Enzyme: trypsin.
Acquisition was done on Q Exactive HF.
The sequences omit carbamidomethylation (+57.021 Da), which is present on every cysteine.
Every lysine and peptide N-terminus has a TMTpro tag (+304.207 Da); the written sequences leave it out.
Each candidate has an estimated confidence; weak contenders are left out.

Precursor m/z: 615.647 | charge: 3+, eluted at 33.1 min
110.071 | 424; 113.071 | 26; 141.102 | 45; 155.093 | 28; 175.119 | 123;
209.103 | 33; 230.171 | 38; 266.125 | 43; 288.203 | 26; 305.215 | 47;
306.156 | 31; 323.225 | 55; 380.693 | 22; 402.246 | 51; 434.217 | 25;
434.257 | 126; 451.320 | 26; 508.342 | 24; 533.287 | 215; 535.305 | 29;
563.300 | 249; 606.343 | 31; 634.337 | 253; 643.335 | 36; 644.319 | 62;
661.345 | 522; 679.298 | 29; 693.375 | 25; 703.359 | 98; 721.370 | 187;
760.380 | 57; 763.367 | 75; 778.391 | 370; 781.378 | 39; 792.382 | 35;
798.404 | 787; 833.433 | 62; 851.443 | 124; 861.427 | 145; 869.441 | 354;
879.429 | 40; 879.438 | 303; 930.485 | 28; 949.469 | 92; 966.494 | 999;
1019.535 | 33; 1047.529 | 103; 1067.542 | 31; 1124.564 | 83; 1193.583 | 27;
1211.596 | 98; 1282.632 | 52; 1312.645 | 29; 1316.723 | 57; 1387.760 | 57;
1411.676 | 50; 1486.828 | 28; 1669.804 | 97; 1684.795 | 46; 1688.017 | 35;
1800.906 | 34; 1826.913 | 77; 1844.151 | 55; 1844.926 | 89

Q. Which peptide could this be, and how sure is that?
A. EEASGTPAHQMNLR, probability 99%

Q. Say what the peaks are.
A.
110.071: H immonium
175.119: y1
209.103: int AH
266.125: int HQ
288.203: y2
305.215: whole tag
306.156: int PAH
402.246: y3
434.217: int PAHQ
434.257: b1
533.287: y4
535.305: a2
563.300: b2
606.343: a3
634.337: b3
644.319: y5-NH3
661.345: y5
679.298: int PAHQMN
693.375: a4
703.359: b4-H2O
721.370: b4
760.380: b5-H2O
778.391: b5
781.378: y6-NH3
798.404: y6
851.443: a6
861.427: b6-H2O
869.441: y7
879.438: b6
949.469: y8-NH3
966.494: y8
1019.535: a8
1047.529: b8
1067.542: y9
1124.564: y10
1193.583: y11-H2O
1211.596: y11
1282.632: y12
1312.645: b10
1411.676: y13
1844.926: parent

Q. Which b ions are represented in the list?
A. b1, b2, b3, b4, b5, b6, b8 and b10.

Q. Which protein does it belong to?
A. FERM domain containing kindlin 2 (Fermt2, A0A8I6G699), residues 658 to 671.